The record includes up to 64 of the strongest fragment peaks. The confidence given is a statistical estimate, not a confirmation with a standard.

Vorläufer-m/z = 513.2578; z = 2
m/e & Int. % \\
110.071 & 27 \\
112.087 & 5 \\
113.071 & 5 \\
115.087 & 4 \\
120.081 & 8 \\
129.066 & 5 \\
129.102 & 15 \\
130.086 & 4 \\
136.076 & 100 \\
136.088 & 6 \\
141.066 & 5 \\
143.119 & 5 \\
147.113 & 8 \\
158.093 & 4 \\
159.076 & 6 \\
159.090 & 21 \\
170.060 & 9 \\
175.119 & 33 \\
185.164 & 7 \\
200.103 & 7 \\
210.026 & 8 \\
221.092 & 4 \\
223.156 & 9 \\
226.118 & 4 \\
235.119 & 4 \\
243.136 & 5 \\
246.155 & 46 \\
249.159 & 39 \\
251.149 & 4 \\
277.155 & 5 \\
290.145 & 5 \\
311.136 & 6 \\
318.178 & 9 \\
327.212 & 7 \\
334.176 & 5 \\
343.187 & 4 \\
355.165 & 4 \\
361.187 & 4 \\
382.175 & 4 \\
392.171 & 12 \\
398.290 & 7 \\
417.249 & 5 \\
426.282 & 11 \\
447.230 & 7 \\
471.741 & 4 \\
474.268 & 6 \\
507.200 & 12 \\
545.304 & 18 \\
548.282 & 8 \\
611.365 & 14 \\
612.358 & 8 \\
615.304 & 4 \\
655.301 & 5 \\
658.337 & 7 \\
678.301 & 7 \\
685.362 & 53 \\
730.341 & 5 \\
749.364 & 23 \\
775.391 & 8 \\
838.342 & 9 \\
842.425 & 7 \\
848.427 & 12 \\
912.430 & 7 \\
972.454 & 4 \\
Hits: {"LYGM[+15.9949]ALDAR": 0.99}
Elemental formula: C44H72N12O14S | Cleavages seen: 8 of 8 | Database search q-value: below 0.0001 | Source protein: Uncharacterized protein (Rmet_4006, Q1LG52) | Organism: Cupriavidus metallidurans | Measured neutral mass: 1024.501 Da | Order not fixed by the main ion series: none
Annotated peaks: 136.076: imm Y, 685.362: y_7-64, 246.155: y_2, 249.159: a_2, 175.119: y_1, 749.364: y_7, 545.304: y_5, 848.427: y_8-64, 912.430: y_8, 474.268: y_4, 334.176: b_3, 277.155: b_2, 112.087: imm R-17, 221.092: internal YG, 361.187: y_3, 158.093: y_1-17

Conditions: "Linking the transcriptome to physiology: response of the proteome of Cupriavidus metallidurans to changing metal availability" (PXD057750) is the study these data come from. The sample comes from Cupriavidus metallidurans CH34. Recorded for this sample: medium: Tris-buffered mineral salt medium with sodium gluconate. Digestion: trypsin. Fragmentation: HCD; instrument: Orbitrap Exploris 480.